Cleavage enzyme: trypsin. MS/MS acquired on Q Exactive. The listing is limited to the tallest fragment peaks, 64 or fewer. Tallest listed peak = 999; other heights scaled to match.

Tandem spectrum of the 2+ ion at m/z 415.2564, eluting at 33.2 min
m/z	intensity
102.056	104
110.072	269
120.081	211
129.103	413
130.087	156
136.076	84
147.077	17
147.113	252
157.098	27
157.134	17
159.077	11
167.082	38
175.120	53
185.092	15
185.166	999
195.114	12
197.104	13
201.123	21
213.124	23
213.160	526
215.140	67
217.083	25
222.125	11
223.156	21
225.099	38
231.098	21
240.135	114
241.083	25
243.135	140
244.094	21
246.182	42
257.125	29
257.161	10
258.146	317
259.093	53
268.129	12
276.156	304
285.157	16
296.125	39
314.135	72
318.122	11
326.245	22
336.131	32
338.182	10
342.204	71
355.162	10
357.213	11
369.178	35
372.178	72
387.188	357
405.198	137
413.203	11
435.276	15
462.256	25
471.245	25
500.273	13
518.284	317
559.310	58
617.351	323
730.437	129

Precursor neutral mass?
The value is 828.498 Da, the product of (m/z − 1.00728) and 2.

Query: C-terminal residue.
Lysine, K.

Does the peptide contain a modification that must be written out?
No.

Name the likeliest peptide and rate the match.
VLVLEEK
Certainty: 0.99

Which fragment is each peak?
{"102.056": "immonium E", "129.103": "y1-H2O", "130.087": "y1-NH3", "147.113": "y1", "185.166": "a2", "213.160": "b2", "215.140": "LE-CO internal", "231.098": "EE-CO internal", "241.083": "EE-H2O internal", "243.135": "LE internal", "258.146": "y2-H2O", "259.093": "EE internal", "276.156": "y2", "326.245": "LVL internal", "342.204": "VLE internal", "372.178": "LEE internal", "387.188": "y3-H2O", "405.198": "y3", "471.245": "VLEE internal", "500.273": "y4-H2O", "518.284": "y4", "617.351": "y5", "730.437": "y6"}

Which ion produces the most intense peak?
The peak at m/z 185.166 is a2: the first 2 residues (VL), charge 1+, minus CO.

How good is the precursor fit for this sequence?
The theoretical m/z is 415.2551, which gives an error of +3.1 ppm.

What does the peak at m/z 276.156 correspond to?
That's y2 at m/z 276.156, in other words the last 2 residues (EK), charge 1+.